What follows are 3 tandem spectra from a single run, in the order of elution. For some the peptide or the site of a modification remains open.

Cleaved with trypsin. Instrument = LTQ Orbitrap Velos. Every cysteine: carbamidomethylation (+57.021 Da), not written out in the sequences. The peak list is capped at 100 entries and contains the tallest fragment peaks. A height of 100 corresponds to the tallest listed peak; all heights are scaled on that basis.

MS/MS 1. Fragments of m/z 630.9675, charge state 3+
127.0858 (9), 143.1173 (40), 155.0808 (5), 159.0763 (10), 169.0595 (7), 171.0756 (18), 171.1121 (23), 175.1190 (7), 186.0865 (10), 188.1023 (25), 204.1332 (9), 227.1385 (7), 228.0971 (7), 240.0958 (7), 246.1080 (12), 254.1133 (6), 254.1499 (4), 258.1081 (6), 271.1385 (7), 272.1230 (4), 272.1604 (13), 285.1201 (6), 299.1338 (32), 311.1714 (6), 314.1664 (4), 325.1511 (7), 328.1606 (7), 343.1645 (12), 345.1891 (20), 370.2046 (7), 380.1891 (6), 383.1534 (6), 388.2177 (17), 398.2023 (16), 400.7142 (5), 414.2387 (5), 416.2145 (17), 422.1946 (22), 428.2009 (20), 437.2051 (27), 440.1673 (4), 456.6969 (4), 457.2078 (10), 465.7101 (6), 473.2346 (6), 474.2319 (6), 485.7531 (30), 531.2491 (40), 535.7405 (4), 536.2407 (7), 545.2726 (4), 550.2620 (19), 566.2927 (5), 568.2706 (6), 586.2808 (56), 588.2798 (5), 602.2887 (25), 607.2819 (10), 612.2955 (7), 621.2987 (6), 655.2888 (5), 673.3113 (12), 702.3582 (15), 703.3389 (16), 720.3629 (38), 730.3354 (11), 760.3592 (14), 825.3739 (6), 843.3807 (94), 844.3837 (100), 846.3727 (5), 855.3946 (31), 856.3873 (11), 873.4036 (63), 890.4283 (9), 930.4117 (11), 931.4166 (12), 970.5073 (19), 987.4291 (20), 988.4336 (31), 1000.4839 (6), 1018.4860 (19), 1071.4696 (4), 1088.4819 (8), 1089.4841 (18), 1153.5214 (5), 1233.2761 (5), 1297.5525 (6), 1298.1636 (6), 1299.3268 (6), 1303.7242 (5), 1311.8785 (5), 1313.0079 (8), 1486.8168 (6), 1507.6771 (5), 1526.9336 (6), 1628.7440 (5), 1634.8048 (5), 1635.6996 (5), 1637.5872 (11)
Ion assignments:
| m/z | ion |
|---|---|
| 127.0858 | a2 |
| 155.0808 | b2 |
| 175.1190 | y1 |
| 240.0958 | int. AGE-H2O |
| 254.1133 | int. P(ox)GT-H2O |
| 258.1081 | int. AGE |
| 272.1230 | int. P(ox)GT |
| 299.1338 | int. P(ox)GQ |
| 325.1511 | b4 |
| 328.1606 | y3-NH3 |
| 343.1645 | y7-H2O++ |
| 345.1891 | y3 |
| 428.2009 | y9-H2O++ |
| 437.2051 | y9++ |
| 457.2078 | y4-NH3 |
| 474.2319 | y4 |
| 531.2491 | y5 |
| 550.2620 | b6 |
| 566.2927 | int. P(ox)GPQGL |
| 586.2808 | y12++ |
| 602.2887 | y6 |
| 607.2819 | b7 |
| 702.3582 | b8-H2O |
| 703.3389 | y7 |
| 720.3629 | b8 |
| 760.3592 | y8 |
| 855.3946 | y9-H2O |
| 856.3873 | y9-NH3 |
| 873.4036 | y9 |
| 890.4283 | b10 |
| 1000.4839 | b11-H2O |
| 1018.4860 | b11 |
| 1153.5214 | y12-H2O |
ID: GPP(ox)GPQGLP(ox)GQP(ox)GTAGEP(ox)GR
Probability: 65%
Other candidates: GP(ox)PGPQGLP(ox)GQP(ox)GTAGEP(ox)GR, probability 10%

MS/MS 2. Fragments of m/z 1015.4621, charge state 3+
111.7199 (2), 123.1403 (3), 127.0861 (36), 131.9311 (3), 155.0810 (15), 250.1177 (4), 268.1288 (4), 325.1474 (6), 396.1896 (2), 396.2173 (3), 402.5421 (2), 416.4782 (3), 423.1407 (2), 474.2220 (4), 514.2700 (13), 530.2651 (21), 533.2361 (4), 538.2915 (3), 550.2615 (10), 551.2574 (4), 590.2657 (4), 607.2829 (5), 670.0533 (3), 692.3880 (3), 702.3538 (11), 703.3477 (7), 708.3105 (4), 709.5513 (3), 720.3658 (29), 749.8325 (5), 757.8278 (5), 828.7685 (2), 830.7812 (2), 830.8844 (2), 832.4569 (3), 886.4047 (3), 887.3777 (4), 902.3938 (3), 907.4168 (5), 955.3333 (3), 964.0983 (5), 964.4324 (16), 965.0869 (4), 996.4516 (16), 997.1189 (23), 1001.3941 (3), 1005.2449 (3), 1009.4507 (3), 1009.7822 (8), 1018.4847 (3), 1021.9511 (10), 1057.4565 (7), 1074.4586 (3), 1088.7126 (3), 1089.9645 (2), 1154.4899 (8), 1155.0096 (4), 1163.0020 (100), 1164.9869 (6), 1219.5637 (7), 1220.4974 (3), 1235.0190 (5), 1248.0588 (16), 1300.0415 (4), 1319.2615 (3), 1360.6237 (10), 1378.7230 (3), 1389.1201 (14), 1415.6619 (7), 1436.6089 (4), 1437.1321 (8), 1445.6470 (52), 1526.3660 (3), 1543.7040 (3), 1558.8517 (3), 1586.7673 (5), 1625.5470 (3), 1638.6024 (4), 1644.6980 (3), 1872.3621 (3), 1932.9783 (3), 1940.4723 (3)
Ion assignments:
| m/z | ion |
|---|---|
| 127.0861 | a2 |
| 155.0810 | b2 |
| 250.1177 | b3-H2O |
| 268.1288 | b3 |
| 325.1474 | b4 |
| 396.1896 | int. P(ox)GPQ |
| 530.2651 | y5 |
| 533.2361 | b6-NH3 |
| 550.2615 | b6 |
| 607.2829 | b7 |
| 702.3538 | b8-H2O |
| 703.3477 | b8-NH3 |
| 720.3658 | b8 |
| 749.8325 | y15++ |
| 886.4047 | y9 |
| 964.0983 | y30+++ |
| 996.4516 | y31+++ |
| 1009.4507 | prec-H2O+++ |
| 1009.7822 | prec-NH3+++ |
| 1018.4847 | b11 |
| 1057.4565 | y11 |
| 1154.4899 | y12-H2O |
| 1163.0020 | y24++ |
| 1219.5637 | y25++ |
| 1248.0588 | y26++ |
| 1389.1201 | y29++ |
| 1437.1321 | y30-NH3++ |
| 1445.6470 | y30++ |
ID: GPP(ox)GPQGLP(ox)GQP(ox)GTAGEP(ox)GRDGNPGSDGQP(ox)GR
Probability: 10%
Other candidates: GPP(ox)GPQGLP(ox)GQP(ox)GTAGEP(ox)GRDGNP(ox)GSDGQPGR, probability 10%; GPP(ox)GPQGLPGQP(ox)GTAGEP(ox)GRDGNP(ox)GSDGQP(ox)GR, probability 10%

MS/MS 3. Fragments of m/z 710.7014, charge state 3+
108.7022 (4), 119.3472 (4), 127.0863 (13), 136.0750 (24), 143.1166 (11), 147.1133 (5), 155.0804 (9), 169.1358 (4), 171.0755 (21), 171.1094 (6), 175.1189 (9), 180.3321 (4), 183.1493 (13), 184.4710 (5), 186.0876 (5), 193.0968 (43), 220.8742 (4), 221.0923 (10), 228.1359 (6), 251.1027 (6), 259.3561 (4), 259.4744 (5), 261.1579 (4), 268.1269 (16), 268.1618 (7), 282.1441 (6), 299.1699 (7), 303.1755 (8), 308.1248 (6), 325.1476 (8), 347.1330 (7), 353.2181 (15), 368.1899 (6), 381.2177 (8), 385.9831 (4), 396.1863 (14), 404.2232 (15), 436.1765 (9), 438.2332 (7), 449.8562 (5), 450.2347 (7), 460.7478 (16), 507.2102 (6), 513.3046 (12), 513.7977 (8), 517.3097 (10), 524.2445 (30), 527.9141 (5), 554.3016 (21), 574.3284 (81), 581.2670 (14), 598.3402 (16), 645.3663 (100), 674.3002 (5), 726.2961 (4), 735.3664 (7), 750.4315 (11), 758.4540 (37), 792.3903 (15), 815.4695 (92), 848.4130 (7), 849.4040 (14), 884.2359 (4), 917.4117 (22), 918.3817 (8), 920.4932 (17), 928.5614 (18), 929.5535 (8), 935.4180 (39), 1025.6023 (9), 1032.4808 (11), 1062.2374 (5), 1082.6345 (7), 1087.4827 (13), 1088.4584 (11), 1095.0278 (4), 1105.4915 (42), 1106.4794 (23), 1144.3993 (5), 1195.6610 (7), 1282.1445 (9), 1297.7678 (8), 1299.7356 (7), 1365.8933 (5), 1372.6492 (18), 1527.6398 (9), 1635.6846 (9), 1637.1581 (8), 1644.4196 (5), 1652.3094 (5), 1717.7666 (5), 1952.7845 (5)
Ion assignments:
| m/z | ion |
|---|---|
| 127.0863 | a2 |
| 155.0804 | b2 |
| 171.0755 | int. P(ox)G |
| 175.1189 | y1 |
| 186.0876 | int. QG |
| 268.1269 | b3 |
| 299.1699 | int. GIAG |
| 303.1755 | y3 |
| 325.1476 | b4 |
| 368.1899 | a5 |
| 396.1863 | b5 |
| 404.2232 | y4 |
| 438.2332 | int. P(ox)GPLG |
| 507.2102 | b6-NH3 |
| 513.3046 | y11++ |
| 517.3097 | y5 |
| 524.2445 | b6 |
| 574.3284 | y6 |
| 581.2670 | b7 |
| 598.3402 | y13++ |
| 645.3663 | y7 |
| 758.4540 | y8 |
| 815.4695 | y9 |
| 917.4117 | b11-H2O |
| 918.3817 | b11-NH3 |
| 928.5614 | y10 |
| 935.4180 | b11 |
| 1025.6023 | y11 |
| 1082.6345 | y12 |
| 1087.4827 | b13-H2O |
| 1088.4584 | b13-NH3 |
| 1105.4915 | b13 |
| 1195.6610 | y13 |
| 1372.6492 | b16 |
ID: GPP(ox)GAQGPP(ox)GSP(ox)GPLGIAGLTGAR
Probability: 60%
Other candidates: GP(ox)PGAQGPP(ox)GSP(ox)GPLGIAGLTGAR, probability 10%